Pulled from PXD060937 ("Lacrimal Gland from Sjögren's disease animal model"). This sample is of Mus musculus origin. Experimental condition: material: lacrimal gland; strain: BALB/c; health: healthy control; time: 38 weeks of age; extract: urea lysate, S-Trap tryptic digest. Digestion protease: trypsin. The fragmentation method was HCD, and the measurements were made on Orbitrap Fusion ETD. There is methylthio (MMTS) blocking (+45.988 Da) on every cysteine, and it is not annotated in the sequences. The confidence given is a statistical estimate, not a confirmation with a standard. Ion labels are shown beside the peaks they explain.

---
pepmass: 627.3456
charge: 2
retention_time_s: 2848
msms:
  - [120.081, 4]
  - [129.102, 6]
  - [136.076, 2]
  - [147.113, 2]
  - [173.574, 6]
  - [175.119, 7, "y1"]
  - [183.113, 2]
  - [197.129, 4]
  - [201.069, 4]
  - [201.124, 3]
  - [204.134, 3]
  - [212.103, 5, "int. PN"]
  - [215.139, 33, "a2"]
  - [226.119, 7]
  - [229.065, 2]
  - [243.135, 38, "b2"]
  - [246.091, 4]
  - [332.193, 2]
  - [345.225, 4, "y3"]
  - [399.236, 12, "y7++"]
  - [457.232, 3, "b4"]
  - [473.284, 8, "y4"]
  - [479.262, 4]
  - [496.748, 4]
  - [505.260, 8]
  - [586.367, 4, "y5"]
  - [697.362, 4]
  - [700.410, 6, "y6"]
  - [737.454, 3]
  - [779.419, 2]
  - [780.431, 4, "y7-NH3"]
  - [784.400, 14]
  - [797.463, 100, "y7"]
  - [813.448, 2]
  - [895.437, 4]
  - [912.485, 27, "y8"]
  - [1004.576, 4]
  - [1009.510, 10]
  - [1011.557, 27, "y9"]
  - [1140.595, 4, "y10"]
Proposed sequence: LEVDPNIQAVR
Certainty: high, 99%
Precursor mass error: -0.7 ppm | Intensity explained: 72% | Backbone bonds with an ion: 9 of 10 | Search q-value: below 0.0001 | From protein: Keratin, type II cytoskeletal 8 (Krt8, P11679) | Location: 84-94 | Species: Mus musculus | Stretches of unproven order: A9-V10